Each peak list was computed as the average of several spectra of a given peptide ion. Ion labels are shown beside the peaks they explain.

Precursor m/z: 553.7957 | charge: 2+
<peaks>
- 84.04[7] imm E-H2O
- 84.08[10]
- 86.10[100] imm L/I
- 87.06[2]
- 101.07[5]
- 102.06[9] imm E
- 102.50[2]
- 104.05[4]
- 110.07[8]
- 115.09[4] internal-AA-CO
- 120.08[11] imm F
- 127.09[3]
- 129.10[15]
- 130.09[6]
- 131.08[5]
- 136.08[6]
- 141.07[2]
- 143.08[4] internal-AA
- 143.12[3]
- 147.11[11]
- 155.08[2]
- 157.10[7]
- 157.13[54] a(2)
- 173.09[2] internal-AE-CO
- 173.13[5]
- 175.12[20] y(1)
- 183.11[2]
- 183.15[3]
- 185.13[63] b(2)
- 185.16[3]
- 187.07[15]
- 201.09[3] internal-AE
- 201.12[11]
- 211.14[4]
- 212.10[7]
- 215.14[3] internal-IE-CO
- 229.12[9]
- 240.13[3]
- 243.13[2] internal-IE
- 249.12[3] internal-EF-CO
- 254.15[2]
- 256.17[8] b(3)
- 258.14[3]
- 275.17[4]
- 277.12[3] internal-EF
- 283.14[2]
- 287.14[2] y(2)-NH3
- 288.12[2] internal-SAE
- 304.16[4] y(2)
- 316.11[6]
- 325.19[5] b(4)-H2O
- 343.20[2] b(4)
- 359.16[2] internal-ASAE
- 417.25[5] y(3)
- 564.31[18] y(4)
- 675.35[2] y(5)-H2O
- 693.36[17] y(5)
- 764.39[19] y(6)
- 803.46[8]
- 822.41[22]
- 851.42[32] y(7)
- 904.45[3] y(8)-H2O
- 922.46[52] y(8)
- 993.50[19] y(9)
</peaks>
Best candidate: LAASAEFIER
Probability correct: 99%
Lower-ranked matches: none in contention
Modified residues: none
Calculated monoisotopic mass: 1105.5768 Da
Residues whose order the peaks leave open: none

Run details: Sample: Escherichia coli. MS2 fragmentation method: HCD.